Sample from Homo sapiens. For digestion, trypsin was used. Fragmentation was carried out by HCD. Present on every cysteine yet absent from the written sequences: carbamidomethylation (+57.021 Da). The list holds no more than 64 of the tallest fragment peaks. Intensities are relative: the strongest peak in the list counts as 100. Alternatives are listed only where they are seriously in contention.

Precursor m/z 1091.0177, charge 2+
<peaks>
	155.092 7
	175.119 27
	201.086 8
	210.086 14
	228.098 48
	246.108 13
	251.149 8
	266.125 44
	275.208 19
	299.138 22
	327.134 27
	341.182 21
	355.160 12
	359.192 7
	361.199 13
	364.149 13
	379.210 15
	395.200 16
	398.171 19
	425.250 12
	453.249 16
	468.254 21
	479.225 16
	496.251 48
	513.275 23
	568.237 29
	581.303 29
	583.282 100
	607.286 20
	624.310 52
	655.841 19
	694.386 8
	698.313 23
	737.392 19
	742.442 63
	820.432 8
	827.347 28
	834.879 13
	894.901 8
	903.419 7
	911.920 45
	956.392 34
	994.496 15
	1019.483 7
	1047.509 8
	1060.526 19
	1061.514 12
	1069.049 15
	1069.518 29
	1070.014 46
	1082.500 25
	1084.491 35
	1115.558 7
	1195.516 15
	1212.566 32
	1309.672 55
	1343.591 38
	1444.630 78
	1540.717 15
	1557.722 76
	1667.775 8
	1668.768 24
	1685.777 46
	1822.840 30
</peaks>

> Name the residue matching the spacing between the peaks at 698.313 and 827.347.
Gap 129.034: glutamate (E), residue mass 129.043.

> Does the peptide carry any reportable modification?
Yep: carbamylation on the N-terminus.

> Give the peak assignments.
y1 = 175.119 | y3 = 395.200 | y5 = 583.282 | y6 = 698.313 | y7 = 827.347 | y8 = 956.392 | y9 = 1084.491 | y11 = 1343.591 | y12 = 1444.630 | y13 = 1557.722 | y14 = 1685.777 | y15 = 1822.840 | y15++ = 911.920 | b2 = 246.108 | b3 = 359.192 | b4 = 496.251 | b5 = 624.310 | b6 = 737.392 | y10-NH3 = 1195.516 | y14-H2O = 1667.775 | y14-NH3 = 1668.768 | y14-NH3++ = 834.879 | y15-NH3++ = 903.419 | b2-H2O = 228.098 | b3-H2O = 341.182 | b5-NH3 = 607.286 | b7-H2O = 820.432 | a4 = 468.254 | precursor-NH3++ = 1082.500 | internal-IH = 251.149 | internal-HQ = 266.125 | internal-IHQ = 379.210

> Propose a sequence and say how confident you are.
(+43.01)-TTIHQLTMQKEEDTSGYR, 0.99